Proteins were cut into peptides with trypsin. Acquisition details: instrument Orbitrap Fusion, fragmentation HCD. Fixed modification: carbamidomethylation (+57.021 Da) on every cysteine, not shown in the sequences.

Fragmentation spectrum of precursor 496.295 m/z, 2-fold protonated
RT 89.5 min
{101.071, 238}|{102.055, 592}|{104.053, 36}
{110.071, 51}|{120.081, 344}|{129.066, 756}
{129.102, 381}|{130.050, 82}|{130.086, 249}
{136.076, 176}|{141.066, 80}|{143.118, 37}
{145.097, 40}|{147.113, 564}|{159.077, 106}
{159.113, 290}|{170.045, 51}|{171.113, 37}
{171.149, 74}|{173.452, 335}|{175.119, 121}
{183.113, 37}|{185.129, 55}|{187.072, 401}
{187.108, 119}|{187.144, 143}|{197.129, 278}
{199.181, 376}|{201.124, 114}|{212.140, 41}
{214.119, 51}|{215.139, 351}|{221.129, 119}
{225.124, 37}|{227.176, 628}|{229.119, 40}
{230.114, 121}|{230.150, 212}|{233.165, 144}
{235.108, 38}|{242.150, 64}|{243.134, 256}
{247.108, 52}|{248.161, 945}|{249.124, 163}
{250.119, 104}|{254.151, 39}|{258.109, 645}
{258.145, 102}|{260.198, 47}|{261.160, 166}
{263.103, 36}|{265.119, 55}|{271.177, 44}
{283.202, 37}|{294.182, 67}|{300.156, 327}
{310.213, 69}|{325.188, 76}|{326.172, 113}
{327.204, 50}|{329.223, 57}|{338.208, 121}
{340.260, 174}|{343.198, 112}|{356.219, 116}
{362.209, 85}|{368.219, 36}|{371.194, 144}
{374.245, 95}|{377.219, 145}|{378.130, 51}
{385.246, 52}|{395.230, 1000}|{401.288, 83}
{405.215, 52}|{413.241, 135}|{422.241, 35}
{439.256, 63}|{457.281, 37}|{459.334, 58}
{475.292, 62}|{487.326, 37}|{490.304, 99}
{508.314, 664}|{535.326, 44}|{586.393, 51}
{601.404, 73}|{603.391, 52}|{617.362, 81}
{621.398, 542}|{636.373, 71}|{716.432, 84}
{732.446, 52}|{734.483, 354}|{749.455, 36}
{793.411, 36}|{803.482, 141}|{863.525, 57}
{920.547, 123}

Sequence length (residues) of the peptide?
It contains 9 residues.

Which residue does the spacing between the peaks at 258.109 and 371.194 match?
The interval measures 113.085 and matches leucine or isoleucine (L/I), residue mass 113.084.

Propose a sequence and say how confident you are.
AGELLLFTK
ID confidence: 0.99

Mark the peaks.
a2 = 101.071, immonium E = 102.055, immonium F = 120.081, b2 = 129.066, y1-H2O = 129.102, y1-NH3 = 130.086, y1 = 147.113, GE-CO internal = 159.077, GE internal = 187.072, LL-CO internal = 199.181, EL-CO internal = 215.139, FT-CO internal = 221.129, EL-H2O internal = 225.124, LL internal = 227.176, a3 = 230.114, y2-H2O = 230.150, LF-CO internal = 233.165, EL internal = 243.134, y2 = 248.161, FT internal = 249.124, b3 = 258.109, LF internal = 261.160, GEL internal = 300.156, ELL-H2O internal = 338.208, LLL internal = 340.260, a4 = 343.198, ELL internal = 356.219, LFT internal = 362.209, b4 = 371.194, LLF internal = 374.245, y3-H2O = 377.219, y3 = 395.230, GELL internal = 413.241, LLFT internal = 475.292, LLLF internal = 487.326, y4-H2O = 490.304, y4 = 508.314, y5-H2O = 603.391, y5 = 621.398, y6 = 734.483, y7 = 863.525, y8 = 920.547

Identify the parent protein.
Uncharacterized protein (HMPREF0397_0366, D5RAY1), residues 64 to 72.

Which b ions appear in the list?
b2, b3 and b4.

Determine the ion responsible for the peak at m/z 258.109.
m/z 258.109 = b3; the first 3 residues (AGE), charge 1+.

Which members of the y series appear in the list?
y1, y2, y3, y4, y5, y6, y7 and y8.